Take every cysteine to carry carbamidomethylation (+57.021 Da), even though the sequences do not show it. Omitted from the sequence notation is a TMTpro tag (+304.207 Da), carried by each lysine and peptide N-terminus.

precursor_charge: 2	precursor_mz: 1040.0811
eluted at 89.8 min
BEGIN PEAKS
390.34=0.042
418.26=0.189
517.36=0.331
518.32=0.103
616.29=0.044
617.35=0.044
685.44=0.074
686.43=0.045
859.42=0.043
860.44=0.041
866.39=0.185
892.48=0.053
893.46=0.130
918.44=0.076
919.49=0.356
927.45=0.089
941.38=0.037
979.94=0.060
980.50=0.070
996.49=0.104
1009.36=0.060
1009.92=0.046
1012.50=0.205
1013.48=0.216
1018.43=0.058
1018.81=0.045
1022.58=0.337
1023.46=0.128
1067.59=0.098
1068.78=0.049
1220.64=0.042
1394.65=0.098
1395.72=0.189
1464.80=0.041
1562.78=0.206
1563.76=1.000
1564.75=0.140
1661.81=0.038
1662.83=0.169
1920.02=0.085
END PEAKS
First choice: LVPAPLGDAPVEGWTPR, probability 0.90
Formula: C90[13C]7H152N22[15N]2O26
Matched intensity: 28%
Bonds covered: 6 of 16
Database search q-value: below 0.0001
Species: Streptomyces formicae
Observed mass: 2078.148 Da
Peak labels:
| m/z | ion |
|---|---|
| 390.34 | a1 |
| 418.26 | b1 |
| 517.36 | b2 |
| 518.32 | b2 13C |
| 616.29 | y5 |
| 685.44 | b4 |
| 941.38 | y8 |
| 1012.50 | y9 |
| 1067.59 | b8 |
| 1068.78 | b8 13C |
| 1394.65 | y13 |
| 1562.78 | y15 |
| 1661.81 | y16 |

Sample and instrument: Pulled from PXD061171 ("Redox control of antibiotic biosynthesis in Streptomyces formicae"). The sample was obtained from Streptomyces formicae. The sample: material: whole-cell biomass; medium: SFM agar; time: 5 days growth. Peptides were generated by digestion with trypsin. Spectra were acquired by CID fragmentation; the instrument was Orbitrap Eclipse. Fragment tolerance: 0.5 m/z.